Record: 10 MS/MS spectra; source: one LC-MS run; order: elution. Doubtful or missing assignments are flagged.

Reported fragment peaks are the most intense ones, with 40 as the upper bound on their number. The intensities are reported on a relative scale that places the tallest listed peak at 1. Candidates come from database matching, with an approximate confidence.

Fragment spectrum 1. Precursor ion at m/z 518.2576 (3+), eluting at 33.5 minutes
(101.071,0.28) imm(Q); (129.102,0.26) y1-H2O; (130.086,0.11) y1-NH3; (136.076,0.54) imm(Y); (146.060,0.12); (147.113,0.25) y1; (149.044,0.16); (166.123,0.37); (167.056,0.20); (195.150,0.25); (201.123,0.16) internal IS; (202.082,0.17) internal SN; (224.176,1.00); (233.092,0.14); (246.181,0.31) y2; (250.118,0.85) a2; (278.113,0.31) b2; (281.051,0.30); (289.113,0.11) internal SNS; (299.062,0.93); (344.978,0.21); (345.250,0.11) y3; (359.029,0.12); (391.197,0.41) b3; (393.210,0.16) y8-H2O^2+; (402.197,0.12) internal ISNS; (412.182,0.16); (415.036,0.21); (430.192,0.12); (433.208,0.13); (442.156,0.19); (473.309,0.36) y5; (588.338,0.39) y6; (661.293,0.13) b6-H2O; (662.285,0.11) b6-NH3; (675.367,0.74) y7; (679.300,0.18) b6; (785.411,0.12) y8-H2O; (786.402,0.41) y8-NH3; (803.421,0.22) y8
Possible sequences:
  NYISNSAQSN[Deamidated]GAVVK, 0.99

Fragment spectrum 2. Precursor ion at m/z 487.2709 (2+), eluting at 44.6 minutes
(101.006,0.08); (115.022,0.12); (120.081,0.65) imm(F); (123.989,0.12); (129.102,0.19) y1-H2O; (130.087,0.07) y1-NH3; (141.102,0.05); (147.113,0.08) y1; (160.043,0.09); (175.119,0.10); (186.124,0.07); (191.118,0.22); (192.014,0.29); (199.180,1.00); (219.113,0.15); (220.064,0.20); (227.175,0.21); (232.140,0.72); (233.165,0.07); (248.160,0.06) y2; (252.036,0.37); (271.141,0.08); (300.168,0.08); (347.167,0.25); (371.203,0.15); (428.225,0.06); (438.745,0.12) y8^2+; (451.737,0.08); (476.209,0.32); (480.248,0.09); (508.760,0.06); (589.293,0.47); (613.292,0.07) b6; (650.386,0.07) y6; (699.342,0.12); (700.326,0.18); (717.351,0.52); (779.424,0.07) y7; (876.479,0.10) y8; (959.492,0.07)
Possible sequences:
  PPEFAALTK, 0.95

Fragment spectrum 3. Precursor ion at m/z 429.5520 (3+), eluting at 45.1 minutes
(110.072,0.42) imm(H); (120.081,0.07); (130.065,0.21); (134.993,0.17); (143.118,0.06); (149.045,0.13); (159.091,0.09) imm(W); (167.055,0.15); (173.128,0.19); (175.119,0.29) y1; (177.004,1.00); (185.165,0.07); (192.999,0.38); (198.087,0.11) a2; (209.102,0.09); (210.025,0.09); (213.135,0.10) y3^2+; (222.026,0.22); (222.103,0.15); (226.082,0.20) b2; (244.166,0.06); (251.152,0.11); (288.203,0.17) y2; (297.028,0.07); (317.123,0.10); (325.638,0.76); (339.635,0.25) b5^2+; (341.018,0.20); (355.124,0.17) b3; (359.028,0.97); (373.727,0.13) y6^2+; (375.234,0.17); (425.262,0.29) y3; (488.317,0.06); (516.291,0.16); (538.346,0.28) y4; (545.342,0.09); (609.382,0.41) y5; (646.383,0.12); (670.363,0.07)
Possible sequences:
  QD[Dehydrated]EWHALHLR, 0.65
  QDE[Dehydrated]WHALHLR, 0.20
The peaks do not settle the modification site.

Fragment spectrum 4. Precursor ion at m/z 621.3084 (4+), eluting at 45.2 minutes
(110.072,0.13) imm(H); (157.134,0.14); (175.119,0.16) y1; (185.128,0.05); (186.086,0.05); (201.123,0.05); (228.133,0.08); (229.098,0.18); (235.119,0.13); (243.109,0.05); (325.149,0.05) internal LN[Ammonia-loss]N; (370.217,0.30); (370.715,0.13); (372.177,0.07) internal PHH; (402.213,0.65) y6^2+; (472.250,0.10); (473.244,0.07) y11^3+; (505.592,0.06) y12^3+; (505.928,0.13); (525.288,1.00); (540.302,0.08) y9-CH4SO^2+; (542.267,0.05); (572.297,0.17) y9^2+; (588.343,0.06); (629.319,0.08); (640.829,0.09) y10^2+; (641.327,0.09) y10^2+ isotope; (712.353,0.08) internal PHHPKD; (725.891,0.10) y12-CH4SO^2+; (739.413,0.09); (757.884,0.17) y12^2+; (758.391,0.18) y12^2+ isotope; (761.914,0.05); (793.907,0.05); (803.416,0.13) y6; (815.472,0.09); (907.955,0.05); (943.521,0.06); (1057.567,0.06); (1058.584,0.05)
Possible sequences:
  C[Carbamidomethyl]LLN[Ammonia-loss]NADLAPHHPKDPVEM[Oxidation]RR, 0.20
  C[Carbamidomethyl]LLNN[Ammonia-loss]ADLAPHHPKDPVEM[Oxidation]RR, 0.20
The peaks do not settle the modification site.

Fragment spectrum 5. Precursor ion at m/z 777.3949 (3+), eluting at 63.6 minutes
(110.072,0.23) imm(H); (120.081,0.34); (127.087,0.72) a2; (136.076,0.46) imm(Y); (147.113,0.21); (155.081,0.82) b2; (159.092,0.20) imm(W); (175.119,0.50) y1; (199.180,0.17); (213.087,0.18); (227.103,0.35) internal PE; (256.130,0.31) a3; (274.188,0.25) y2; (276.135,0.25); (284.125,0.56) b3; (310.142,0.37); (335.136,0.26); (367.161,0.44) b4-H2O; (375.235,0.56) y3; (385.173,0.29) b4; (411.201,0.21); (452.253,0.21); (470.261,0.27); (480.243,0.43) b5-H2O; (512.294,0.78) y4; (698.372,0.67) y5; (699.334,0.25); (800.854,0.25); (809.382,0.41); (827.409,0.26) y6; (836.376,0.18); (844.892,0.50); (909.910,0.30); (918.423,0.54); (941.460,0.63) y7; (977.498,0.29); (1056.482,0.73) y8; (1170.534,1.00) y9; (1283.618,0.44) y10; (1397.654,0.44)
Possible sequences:
  GPETLYAGQKLNDNEWHTVR picked at isotope +2, 0.90

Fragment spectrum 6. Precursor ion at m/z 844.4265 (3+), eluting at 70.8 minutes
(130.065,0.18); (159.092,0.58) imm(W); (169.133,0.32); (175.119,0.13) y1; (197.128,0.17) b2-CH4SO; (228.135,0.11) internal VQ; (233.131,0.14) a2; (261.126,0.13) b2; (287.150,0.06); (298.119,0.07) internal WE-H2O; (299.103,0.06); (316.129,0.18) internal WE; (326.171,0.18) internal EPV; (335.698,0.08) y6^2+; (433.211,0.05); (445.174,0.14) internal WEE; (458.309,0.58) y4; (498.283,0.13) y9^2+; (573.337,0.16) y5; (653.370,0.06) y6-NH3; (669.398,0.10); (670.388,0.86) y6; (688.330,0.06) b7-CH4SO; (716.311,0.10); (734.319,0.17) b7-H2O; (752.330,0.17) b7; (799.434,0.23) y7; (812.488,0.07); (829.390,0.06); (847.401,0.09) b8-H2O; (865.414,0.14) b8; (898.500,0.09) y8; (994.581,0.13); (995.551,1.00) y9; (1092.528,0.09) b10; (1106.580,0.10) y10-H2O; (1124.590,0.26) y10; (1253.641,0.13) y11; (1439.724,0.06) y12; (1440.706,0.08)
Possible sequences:
  M[Oxidation]LSATTMIVQWEEPVEPN[Deamidated]GLIR, 0.85

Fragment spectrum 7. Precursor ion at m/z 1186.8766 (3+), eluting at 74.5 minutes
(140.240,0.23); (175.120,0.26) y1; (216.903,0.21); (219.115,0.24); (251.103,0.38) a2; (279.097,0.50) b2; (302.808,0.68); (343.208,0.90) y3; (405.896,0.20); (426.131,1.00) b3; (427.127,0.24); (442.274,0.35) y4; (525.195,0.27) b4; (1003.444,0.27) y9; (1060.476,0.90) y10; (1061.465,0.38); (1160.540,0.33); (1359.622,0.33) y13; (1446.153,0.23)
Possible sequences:
  N[Deamidated]YM[Oxidation]VQTEDQYSFIHEALLEAVGC[Carbamidomethyl]GNTEVPAR, 0.90

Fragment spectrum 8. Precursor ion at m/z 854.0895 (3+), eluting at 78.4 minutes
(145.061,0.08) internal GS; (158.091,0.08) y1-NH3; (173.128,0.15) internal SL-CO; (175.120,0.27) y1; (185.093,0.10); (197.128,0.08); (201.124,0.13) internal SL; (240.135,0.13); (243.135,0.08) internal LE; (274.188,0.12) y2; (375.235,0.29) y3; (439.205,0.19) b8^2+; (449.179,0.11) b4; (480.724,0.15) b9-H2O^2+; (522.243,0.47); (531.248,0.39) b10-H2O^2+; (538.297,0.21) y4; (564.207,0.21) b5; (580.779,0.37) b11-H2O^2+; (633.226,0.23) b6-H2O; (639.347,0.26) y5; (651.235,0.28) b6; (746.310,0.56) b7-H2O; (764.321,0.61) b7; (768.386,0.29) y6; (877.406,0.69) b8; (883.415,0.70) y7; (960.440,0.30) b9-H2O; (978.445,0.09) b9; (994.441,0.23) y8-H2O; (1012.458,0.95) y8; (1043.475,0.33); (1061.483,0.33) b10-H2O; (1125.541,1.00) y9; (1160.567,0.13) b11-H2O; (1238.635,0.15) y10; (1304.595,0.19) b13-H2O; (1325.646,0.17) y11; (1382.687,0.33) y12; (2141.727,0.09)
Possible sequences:
  HN[Ammonia-loss]VDDSLLTTVGSLLEDETYTVR, 0.70

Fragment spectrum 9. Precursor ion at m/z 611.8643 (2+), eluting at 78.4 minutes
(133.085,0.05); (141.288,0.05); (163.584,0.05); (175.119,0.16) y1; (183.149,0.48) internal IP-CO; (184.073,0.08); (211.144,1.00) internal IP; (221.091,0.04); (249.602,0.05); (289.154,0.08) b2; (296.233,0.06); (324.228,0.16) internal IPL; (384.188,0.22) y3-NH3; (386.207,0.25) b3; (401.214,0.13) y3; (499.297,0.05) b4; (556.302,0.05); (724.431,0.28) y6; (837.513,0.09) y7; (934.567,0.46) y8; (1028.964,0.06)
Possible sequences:
  [Formyl]-FIPLIPIPER, 0.90

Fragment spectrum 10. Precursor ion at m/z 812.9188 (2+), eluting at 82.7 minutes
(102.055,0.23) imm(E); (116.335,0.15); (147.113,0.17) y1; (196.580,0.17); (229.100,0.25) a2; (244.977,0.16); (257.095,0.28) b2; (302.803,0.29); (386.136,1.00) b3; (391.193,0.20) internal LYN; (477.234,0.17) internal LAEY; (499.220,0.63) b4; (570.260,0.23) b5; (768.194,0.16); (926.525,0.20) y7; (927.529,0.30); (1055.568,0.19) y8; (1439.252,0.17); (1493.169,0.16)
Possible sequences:
  C[Pyro-carbamidomethyl]LELAEYLYNIIK, 0.75

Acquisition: Species listed for the study: Mus musculus and Rattus norvegicus. Multi-epitope affinity purifications with many antibodies against synaptic proteins, using solubilized mouse brain membranes, were analysed by label-free MS to map trans-synaptic protein networks; IgG and target-knockout APs serve as negative controls. Knockdown of the tetraspanin T178B in cultured neurons tested its role in the Neurexin-T178-PTPR core module. Protease: trypsin.